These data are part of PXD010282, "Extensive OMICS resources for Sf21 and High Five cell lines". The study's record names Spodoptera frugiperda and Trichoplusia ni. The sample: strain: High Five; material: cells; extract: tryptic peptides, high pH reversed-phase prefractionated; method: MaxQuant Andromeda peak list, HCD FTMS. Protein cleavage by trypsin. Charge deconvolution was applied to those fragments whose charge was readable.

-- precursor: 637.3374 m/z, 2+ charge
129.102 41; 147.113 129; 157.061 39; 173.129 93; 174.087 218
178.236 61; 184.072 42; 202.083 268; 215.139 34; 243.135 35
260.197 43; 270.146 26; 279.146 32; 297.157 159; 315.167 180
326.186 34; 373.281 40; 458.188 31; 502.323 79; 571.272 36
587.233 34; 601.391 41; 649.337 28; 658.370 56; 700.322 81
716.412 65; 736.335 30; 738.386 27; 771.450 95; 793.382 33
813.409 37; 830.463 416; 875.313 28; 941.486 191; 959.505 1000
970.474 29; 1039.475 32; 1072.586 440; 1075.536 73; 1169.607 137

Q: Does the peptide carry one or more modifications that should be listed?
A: None.

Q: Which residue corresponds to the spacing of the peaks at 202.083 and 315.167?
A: The residue matching the gap of 113.084 is leucine or isoleucine (L/I), residue mass 113.084.

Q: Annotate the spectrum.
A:
* 129.102 = y1-H2O
* 147.113 = y1
* 174.087 = a2
* 184.072 = b2-H2O
* 202.083 = b2
* 215.139 = internal IE-CO
* 243.135 = internal IE
* 260.197 = y2
* 297.157 = b3-H2O
* 315.167 = b3
* 373.281 = y3
* 458.188 = internal ENDV
* 502.323 = y4
* 601.391 = y5
* 716.412 = y6
* 830.463 = y7
* 941.486 = y8-H2O
* 959.505 = y8
* 1072.586 = y9

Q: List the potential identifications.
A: NSIENDVELIK
Reliability: 99%
Other contenders: none close

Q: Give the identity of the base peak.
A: The m/z 959.505 peak is y8, meaning the last 8 residues (ENDVELIK), charge 1+.